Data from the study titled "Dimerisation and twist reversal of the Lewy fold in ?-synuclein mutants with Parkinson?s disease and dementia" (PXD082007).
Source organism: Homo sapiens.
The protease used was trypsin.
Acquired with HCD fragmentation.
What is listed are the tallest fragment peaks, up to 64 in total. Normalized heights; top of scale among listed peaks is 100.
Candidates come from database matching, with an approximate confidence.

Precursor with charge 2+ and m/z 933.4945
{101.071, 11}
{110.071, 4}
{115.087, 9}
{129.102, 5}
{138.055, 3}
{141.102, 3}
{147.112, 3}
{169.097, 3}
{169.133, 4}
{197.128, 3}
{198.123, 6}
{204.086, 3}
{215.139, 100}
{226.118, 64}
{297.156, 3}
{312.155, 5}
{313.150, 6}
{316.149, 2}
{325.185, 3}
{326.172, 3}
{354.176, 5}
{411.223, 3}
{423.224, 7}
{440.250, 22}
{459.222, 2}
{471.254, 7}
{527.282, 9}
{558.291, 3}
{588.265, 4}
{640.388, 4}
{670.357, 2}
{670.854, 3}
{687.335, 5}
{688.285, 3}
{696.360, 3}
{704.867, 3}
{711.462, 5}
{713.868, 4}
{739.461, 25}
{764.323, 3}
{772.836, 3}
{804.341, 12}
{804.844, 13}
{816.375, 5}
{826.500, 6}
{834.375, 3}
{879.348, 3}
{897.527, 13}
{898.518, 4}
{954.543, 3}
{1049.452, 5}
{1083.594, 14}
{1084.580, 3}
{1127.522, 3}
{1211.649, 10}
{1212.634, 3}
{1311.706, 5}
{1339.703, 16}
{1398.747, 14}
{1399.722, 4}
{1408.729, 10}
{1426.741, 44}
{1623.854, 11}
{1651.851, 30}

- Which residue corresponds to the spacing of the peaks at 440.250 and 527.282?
  The step is 87.032; serine (S) has residue mass 87.032 and matches it.

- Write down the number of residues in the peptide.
  The peptide has 17 residues.

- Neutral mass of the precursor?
  Taking the proton mass 1.00728 off the m/z and then multiplying by 2 gives 1864.974 Da.

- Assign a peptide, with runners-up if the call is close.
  {"LWARIVSAGEQQSPQPV": "98%"}

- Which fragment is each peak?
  [(215.14, "y(2)"), (226.12, "int PQ"), (1426.74, "b(13)"), (1651.85, "b(15)"), (739.46, "b(6)"), (440.25, "y(4)"), (1339.70, "b(12)"), (1083.59, "b(10)"), (1398.75, "a(13)"), (897.53, "b(8)"), (1623.85, "a(15)"), (101.07, "immonium Q"), (1408.73, "b(13)-H2O"), (1211.65, "b(11)"), (527.28, "y(5)"), (423.22, "y(4)-NH3"), (826.50, "b(7)"), (313.15, "int QSP"), (198.12, "int PQ-CO"), (711.46, "a(6)"), (1311.71, "a(12)"), (640.39, "b(5)"), (713.87, "b(13)++"), (197.13, "y(2)-H2O"), (954.54, "b(9)"), (1127.52, "y(11)"), (326.17, "y(3)-NH3"), (325.19, "y(3)-H2O"), (670.85, "b(12)++ M+1"), (704.87, "b(13)-H2O++"), (670.36, "b(12)++")]

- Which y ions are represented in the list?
  y2, y4, y5 and y11.

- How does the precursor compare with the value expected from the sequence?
  Calc. m/z 933.4970, error -2.7 ppm.